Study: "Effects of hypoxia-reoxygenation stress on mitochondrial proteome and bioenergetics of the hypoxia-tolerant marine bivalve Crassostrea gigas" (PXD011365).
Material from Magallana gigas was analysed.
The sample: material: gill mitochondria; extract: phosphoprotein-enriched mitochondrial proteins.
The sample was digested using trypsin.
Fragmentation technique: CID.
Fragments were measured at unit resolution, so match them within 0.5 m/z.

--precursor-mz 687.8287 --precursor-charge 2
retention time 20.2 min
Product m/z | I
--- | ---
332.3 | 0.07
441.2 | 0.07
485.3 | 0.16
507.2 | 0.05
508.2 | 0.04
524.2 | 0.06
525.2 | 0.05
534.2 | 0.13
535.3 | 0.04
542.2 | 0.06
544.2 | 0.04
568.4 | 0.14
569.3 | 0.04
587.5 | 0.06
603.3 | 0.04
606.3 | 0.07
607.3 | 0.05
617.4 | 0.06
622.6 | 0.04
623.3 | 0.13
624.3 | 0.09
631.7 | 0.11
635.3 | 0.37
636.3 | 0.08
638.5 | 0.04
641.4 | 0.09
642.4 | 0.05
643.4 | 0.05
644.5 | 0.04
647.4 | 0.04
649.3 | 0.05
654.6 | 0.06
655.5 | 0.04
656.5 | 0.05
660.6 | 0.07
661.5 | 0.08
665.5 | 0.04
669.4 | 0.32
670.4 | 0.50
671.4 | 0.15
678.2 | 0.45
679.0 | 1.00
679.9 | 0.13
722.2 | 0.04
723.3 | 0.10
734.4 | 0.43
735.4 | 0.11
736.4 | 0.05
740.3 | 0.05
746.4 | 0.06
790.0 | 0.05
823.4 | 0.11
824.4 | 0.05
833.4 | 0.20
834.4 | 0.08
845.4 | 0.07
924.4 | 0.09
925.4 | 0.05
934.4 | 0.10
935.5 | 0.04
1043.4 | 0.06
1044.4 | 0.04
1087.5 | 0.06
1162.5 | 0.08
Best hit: PDNNTVVTSDGQK, 99%
PTMs: none
Elemental formula: C55H91N17O24
Calculated mass: 1373.6423 Da
Explained intensity: 51%
Order not fixed by the main ion series: P1-D2, S9-D10, G11-K13
Labelled peaks: 679.0: prec-H2O^2, 734.4: y7, 635.3: y6, 833.4: y8, 534.2: y5, 623.3: b6-H2O, 735.4: y7 isotope, 823.4: b8-H2O, 934.4: y9, 723.3: b7-NH3, 641.4: b6, 1162.5: y11, 636.3: y6 isotope, 834.4: y8 isotope, 332.3: y3, 441.2: b4, 617.4: y6-H2O, 524.2: b5-H2O, 1043.4: b10, 542.2: b5, 740.3: b7, 642.4: b6 isotope, 935.5: y9 isotope, 535.3: y5 isotope, 722.2: b7-H2O, 1044.4: b10 isotope